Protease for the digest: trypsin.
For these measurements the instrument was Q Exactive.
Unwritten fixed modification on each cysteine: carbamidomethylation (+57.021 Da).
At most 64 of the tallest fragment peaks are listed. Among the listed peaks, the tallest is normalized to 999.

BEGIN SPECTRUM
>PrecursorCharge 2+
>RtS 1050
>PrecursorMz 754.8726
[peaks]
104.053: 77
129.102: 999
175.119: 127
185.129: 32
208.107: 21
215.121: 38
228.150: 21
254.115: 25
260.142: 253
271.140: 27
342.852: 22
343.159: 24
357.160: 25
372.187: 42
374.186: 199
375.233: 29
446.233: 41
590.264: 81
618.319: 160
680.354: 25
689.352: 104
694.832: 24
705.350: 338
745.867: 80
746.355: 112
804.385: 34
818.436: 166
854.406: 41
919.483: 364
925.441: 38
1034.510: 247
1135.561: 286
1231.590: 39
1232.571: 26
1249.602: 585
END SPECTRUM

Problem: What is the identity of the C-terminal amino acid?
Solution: The residue is arginine (R).

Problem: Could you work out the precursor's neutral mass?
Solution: It comes to 1507.731 Da, via (m/z − 1.00728) × 2.

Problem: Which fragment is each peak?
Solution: y1 = 175.119 | y3 = 375.233 | y6 = 618.319 | y7 = 705.350 | y8 = 818.436 | y9 = 919.483 | y10 = 1034.510 | y11 = 1135.561 | y12 = 1249.602 | y13 2+ = 689.352 | b2 = 260.142 | b3 = 374.186 | b5 = 590.264 | b7 = 804.385 | y12-H2O = 1231.590 | y12-NH3 = 1232.571 | y13-H2O 2+ = 680.354 | b3-NH3 = 357.160 | parent-H2O 2+ = 745.867 | parent-NH3 2+ = 746.355 | M immonium = 104.053

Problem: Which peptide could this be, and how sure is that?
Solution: MKNTDTLSGGETVR - 99%

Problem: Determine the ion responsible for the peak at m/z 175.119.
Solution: For m/z 175.119, the assignment is y1: the last residue (R), charge 1+.

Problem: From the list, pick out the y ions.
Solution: y1, y3, y6, y7, y8, y9, y10, y11, y12 and y13.